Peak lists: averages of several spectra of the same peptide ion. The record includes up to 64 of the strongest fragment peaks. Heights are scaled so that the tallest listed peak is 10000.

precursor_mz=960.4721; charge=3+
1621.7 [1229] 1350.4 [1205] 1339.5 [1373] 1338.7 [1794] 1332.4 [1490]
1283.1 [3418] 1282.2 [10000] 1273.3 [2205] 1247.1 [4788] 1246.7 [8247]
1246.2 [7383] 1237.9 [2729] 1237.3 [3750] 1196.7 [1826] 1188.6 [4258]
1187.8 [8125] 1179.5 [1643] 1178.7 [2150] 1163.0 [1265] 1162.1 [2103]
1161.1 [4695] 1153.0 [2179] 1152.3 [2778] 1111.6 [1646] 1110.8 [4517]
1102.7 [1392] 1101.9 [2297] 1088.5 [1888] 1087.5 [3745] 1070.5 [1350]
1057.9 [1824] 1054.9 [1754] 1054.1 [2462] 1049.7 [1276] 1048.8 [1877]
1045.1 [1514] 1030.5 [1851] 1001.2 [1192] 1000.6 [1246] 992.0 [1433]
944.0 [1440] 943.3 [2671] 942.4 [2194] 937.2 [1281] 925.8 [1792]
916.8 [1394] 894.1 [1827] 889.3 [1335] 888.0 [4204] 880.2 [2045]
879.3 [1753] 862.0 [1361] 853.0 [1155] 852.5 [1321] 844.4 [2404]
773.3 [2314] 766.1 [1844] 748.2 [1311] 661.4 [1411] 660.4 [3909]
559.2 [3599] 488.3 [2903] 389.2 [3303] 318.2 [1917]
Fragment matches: y3 at 318.2 | y4 at 389.2 | y5 at 488.3 | y6 at 559.2 | y7 at 660.4 | y7 iso1 at 661.4 | b7-H2O at 748.2 | y17++ or b7 at 766.1 | y8 at 773.3 | y9 at 844.4 | b8 at 880.2 | b18-H2O++ at 888.0 | b19++ at 925.8 | b9 at 937.2 | y20++ at 943.3 | y22++ at 1000.6 | y11 at 1030.5 | b22-H2O++ at 1045.1 | b22++ at 1054.1 | y23++ at 1057.9 | y12-NH3 at 1070.5 | y12 at 1087.5 | y12 iso1 at 1088.5 | b23++ at 1110.8 | b24++ at 1161.1 | b25-H2O++ at 1187.8 | b25++ at 1196.7 | b26-H2O++ at 1237.3 | b26++ at 1246.2 | b28++ at 1338.7
Peptide candidates:
- TYDSADLNGGNLQTGLTAGGEALTAVANGK (fairly confident)
PTMs: none; Chemical formula: C120H195N35O47

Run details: The biological material was derived from Escherichia coli. MS/MS fragmentation: CID. Expect fragment mass errors of up to 0.5 m/z.